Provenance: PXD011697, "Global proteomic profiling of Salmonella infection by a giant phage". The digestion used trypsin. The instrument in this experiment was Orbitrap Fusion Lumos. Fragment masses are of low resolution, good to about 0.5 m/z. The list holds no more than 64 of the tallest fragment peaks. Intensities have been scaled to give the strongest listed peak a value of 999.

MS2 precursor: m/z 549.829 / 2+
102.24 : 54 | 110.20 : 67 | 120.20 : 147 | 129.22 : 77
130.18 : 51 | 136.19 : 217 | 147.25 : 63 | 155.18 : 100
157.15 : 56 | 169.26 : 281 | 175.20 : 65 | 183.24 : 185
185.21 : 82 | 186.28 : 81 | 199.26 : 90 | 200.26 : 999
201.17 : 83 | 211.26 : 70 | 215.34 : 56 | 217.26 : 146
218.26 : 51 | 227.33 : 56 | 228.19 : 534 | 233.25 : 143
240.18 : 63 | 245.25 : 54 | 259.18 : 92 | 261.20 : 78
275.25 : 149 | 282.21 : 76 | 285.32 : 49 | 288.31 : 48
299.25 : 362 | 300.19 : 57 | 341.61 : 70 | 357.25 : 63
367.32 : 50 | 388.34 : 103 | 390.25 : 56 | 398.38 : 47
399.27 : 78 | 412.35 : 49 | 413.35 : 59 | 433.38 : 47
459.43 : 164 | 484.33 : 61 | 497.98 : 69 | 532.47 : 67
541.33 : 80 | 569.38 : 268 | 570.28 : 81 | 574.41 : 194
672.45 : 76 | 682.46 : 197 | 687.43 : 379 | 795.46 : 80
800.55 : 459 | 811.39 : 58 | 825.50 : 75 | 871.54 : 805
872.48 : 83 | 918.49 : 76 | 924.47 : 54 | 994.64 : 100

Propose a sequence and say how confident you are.
NLALLDALGAK
Confidence: almost certain
Other candidates: nothing close

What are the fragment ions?
- y1, 147.25
- y2, 218.26
- y3, 275.25
- y4, 388.34
- y5, 459.43
- y6, 574.41
- y7, 687.43
- y8, 800.55
- y9, 871.54
- b2, 228.19
- b3, 299.25
- b4, 412.35
- y1-H2O, 129.22
- b2-NH3, 211.26
- b3-NH3, 282.21
- a2, 200.26
- y9 isotope, 872.48

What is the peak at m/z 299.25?
Ion b3 is the peak at m/z 299.25: the first 3 residues (NLA), charge 1+.

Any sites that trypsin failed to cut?
No missed cleavages.